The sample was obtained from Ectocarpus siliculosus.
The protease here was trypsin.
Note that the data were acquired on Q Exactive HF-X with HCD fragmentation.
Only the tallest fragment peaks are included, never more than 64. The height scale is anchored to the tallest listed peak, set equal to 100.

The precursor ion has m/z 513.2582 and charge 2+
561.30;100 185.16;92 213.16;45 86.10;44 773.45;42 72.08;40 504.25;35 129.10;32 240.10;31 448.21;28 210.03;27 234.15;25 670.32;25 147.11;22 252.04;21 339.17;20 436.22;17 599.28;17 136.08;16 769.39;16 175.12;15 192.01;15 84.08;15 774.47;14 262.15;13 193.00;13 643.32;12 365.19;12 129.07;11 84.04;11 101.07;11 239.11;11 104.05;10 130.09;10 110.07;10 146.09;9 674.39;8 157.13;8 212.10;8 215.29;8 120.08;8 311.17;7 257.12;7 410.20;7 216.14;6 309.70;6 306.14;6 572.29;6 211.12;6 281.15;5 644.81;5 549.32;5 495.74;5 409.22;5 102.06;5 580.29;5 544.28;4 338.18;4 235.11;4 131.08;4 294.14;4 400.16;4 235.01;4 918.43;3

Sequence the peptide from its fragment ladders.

Precursor m/z = 513.2582, charge = 2+, neutral mass = 1024.502 Da.

y series from the C-terminal end, starting value H2O + H+ (19.018):
y1 147.11: +128.09 = K
y2 234.15: +87.04 = S
y3 365.19: +131.04 = M
y4 436.22: +71.03 = A
y5 599.28: +163.06 = Y
y6 670.32: +71.04 = A
y7 769.39: +99.07 = V
The gap from the last y ion to the whole peptide (MH+) is 256.12, which corresponds to a mass that would fit Q + Q

These singly charged ions give only part of the sequence: {256.12}VAYAMSK.

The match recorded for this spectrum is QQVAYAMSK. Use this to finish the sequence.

256.12 = QQ (calculated 256.117)
Calculated mass 1024.501 Da; observed 1024.502 Da.

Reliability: high, 99%
Interpreted peaks: 72.08 is Imm-V, 84.04 is Imm-Q-NH3, 84.08 is Imm-K-NH3, 101.07 is a(1)+, 104.05 is Imm-M, 129.10 is y(1)-H2O+, 130.09 is y(1)-NH3+, 136.08 is Imm-Y, 147.11 is y(1)+, 216.14 is y(2)-H2O+, 234.15 is y(2)+, 239.11 is b(2)-H2O+, 240.10 is b(2)-NH3+, 257.12 is b(2)+, 306.14 is int AYA, 338.18 is b(3)-H2O+, 339.17 is b(3)-NH3+, 365.19 is y(3)+, 409.22 is b(4)-H2O+, 410.20 is b(4)-NH3+, 436.22 is y(4)+, 504.25 is precursor-H2O++, 572.29 is b(5)-H2O+, 599.28 is y(5)+, 643.32 is b(6)-H2O+, 670.32 is y(6)+, 769.39 is y(7)+